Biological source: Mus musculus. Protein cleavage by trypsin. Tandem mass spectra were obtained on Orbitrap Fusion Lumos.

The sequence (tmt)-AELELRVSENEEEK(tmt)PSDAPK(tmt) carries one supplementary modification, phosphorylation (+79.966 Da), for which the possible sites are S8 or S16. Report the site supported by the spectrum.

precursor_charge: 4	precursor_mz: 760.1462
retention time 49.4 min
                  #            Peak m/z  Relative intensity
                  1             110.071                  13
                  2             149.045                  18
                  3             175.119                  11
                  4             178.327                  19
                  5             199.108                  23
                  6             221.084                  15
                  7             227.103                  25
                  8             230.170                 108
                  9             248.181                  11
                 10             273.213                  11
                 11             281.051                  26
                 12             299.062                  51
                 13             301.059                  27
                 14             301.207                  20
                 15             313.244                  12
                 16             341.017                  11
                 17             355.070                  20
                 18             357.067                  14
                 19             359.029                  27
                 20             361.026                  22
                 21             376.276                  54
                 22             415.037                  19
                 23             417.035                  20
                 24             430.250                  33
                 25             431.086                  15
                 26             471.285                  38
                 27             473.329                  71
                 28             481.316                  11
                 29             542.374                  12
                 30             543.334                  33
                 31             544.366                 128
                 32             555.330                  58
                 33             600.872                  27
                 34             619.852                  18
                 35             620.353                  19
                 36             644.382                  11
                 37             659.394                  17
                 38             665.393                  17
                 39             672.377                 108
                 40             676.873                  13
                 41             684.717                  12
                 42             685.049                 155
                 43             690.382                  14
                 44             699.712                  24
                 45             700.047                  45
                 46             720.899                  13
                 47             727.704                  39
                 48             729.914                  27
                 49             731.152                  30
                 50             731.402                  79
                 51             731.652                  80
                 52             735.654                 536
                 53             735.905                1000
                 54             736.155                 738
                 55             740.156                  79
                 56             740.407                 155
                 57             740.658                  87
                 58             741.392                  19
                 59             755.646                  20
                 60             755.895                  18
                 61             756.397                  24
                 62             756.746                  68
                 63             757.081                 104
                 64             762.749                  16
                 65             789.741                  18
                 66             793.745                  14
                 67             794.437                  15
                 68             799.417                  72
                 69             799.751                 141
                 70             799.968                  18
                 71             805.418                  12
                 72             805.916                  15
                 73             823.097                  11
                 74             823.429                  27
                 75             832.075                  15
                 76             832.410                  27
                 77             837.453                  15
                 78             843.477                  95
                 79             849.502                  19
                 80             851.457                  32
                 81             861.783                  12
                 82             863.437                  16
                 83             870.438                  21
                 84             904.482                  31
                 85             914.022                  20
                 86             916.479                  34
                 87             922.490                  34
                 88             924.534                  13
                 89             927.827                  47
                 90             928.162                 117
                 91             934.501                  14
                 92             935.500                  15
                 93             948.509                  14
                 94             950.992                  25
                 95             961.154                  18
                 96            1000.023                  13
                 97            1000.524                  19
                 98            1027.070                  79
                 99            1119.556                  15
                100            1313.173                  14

The site of modification is S8; the peptide is (tmt)-AELELRVS(ph)ENEEEK(tmt)PSDAPK(tmt). A modification at S8 accounts for y_7^2+ at 600.872, y_6 at 843.477 and y_11^2+ at 851.457, whereas one at S16 does not.

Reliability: 0.99
Fragment annotation: [(230.170, "cleaved tag"), (273.213, "a_1"), (301.207, "b_1"), (376.276, "y_1"), (430.250, "b_2"), (471.285, "b_6^2+"), (473.329, "y_2"), (543.334, "b_3"), (544.366, "y_3"), (555.330, "b_8-H3PO4^2+"), (600.872, "y_7^2+"), (619.852, "b_9-H3PO4^2+"), (620.353, "b_9-H3PO4^2+ isotope"), (644.382, "a_4"), (659.394, "y_4"), (665.393, "y_8^2+"), (672.377, "b_4"), (676.873, "b_10-H3PO4^2+"), (729.914, "y_9^2+"), (735.654, "precursor-H3PO4^4+"), (735.905, "precursor-H3PO4^4+ isotope"), (736.155, "precursor-H3PO4^4+ 2nd isotope"), (741.392, "b_11-H3PO4^2+"), (755.646, "precursor-H2O^4+"), (755.895, "precursor-NH3^4+"), (794.437, "y_10^2+"), (805.916, "b_12-H3PO4^2+"), (832.075, "b_17^3+"), (832.410, "b_17^3+ isotope"), (843.477, "y_6"), (851.457, "y_11^2+"), (870.438, "b_13-H3PO4^2+"), (924.534, "b_6-NH3"), (1000.023, "y_14-H3PO4^2+"), (1000.524, "y_14-H3PO4^2+ isotope")]